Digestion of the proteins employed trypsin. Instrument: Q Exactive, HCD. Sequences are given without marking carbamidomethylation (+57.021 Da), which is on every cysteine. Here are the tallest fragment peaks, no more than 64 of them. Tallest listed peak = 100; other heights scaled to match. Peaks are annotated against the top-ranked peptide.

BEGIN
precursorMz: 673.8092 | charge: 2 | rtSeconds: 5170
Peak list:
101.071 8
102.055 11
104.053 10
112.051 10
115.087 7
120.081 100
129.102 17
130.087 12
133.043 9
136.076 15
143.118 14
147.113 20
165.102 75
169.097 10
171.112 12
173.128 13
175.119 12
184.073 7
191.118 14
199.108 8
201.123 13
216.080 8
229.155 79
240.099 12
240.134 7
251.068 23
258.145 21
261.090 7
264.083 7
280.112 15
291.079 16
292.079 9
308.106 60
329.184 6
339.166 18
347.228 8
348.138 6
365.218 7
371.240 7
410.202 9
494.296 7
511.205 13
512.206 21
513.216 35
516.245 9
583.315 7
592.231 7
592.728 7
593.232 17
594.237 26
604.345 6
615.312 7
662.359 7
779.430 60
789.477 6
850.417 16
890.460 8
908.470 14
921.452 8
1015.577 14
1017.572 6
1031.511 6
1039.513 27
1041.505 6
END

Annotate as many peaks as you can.
y1 at 147.113, y3 at 347.228, y4 at 494.296, y7 at 779.430, y8 at 908.470, y9 at 1039.513, b2 at 308.106, y1-H2O at 129.102, y1-NH3 at 130.087, y2-NH3 at 229.155, y8-H2O at 890.460, a2 at 280.112, imm. E at 102.055, imm. M at 104.053, imm. F at 120.081, imm. C(cam) at 133.043

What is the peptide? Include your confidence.
FCMEPTSFTVK (confidence 99%)

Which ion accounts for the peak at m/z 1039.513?
m/z: 1039.513 | Ion: y9 | Description: the last 9 residues (MEPTSFTVK), charge 1+

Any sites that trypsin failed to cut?
No.

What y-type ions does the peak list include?
y1, y3, y4, y7, y8 and y9.

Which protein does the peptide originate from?
33kDa oxygen evolving protein of photosystem II (D9Q98_002581, A0A9D4TTL9), residues 103 to 113.